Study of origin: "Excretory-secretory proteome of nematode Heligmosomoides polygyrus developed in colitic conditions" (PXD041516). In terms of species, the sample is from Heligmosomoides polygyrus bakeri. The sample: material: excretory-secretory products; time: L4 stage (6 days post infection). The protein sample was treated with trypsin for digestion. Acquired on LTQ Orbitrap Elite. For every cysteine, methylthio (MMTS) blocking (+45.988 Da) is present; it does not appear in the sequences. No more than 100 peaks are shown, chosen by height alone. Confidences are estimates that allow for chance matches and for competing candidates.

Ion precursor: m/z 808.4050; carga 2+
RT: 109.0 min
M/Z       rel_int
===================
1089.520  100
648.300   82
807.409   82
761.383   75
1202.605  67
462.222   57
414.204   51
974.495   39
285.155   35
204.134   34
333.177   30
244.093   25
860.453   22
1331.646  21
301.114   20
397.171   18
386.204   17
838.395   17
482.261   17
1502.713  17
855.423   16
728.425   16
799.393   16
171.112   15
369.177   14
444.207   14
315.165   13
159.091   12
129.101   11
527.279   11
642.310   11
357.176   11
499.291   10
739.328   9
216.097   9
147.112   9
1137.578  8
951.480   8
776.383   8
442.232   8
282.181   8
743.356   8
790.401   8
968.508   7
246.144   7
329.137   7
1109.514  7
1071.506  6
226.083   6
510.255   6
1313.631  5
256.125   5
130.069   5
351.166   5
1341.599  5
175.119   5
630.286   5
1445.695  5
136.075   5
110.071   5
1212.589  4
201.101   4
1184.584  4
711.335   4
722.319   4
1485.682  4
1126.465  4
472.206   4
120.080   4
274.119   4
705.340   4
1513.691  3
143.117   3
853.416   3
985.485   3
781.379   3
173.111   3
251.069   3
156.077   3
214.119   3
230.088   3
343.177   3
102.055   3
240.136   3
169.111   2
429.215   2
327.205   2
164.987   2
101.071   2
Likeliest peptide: LGNQ[Deamidated]LDNVLWEEGK, 99%
Modifications: deamidation on Q4
Elemental formula: C71H110N18O25
Error: +4.0 ppm
Explained intensity: 76%
Bond coverage: 13 of 13
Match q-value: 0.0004
Protein: Venom allergen/ancylostoma secreted protein-like 3 isoform 1 (G4XWX0)
Location: 179-192
Species: Heligmosomoides polygyrus
Measured neutral mass: 1614.795 Da
Order not shown by the fragments: none
Ion assignments:
1089.520  y9
648.300  y5
761.383  y6
1202.605  y10
462.222  y4
414.204  b4
974.495  y8
285.155  b3
204.134  y2
333.177  y3
244.093  internal NQ[Deamidated]
860.453  y7
1331.646  y11
301.114  internal GNQ[Deamidated]
397.171  b4-NH3
386.204  a4
838.395  b8-NH3
1502.713  y13
855.423  b8
799.393  precursor-H2O(2+)
171.112  b2
444.207  y4-H2O
315.165  y3-H2O
159.091  immonium W
527.279  b5
642.310  b6
357.176  internal NQ[Deamidated]L
499.291  a5
739.328  b7-NH3
216.097  internal NQ[Deamidated]-CO
147.112  y1
951.480  b9-NH3
442.232  internal LDNV
743.356  y13-NH3(2+)
968.508  b9
1071.506  y9-H2O
510.255  b5-NH3
1313.631  y11-H2O
630.286  y5-H2O
1445.695  y12
1184.584  y10-H2O
1485.682  y13-NH3
472.206  internal NQ[Deamidated]LD
143.117  a2
214.119  internal NV
102.055  immonium E
429.215  internal LWE
327.205  internal NVL